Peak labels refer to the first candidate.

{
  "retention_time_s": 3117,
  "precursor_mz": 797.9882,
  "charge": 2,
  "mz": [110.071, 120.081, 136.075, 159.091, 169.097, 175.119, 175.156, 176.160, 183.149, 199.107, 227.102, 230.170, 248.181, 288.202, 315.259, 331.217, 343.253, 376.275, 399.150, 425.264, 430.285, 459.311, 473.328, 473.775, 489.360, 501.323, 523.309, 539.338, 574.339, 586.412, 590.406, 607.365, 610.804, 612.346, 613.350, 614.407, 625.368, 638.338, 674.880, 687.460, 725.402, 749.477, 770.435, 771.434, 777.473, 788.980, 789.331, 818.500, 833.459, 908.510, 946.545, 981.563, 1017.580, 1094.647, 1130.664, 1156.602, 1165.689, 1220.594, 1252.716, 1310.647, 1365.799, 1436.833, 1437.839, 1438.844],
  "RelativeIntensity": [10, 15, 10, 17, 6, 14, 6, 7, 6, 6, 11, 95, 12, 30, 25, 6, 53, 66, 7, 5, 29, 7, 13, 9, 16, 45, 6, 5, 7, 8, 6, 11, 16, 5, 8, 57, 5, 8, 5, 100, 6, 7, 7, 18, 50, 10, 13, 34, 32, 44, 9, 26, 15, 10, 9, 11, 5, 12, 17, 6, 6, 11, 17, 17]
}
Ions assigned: 376.275 y1 | 489.360 y2 | 590.406 y3 | 687.460 y4 | 818.500 y5 | 981.563 y6 | 1094.647 y7 | 1165.689 y8 | 1252.716 y9 | 343.253 b1 | 430.285 b2 | 501.323 b3 | 614.407 b4 | 777.473 b5 | 908.510 b6 | 574.339 y8-18^2 | 315.259 a1 | 473.328 a3 | 586.412 a4 | 749.477 a5 | 788.980 prec-18^2 | 199.107 int(PT) | 136.075 immonium Y | 230.170 intact tag
Candidate: [TMT6plex]-LSALYMPTLK[TMT6plex], probability 0.99
Modifications: a TMT 6/10/11-plex tag on the N-terminus and a TMT 6/10/11-plex tag on K10 | Theoretical neutral mass: 1593.9570 Da | Share of listed intensity explained: 63% | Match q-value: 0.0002 | Organism: Oceanidesulfovibrio marinus

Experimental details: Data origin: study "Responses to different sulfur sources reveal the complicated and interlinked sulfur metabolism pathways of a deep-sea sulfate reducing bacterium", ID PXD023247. This one is from Oceanidesulfovibrio marinus. Experimental condition: run type: fraction series; strain: CS1; material: cells. The proteins were cleaved with trypsin. Data were collected with HCD fragmentation on Q Exactive Plus.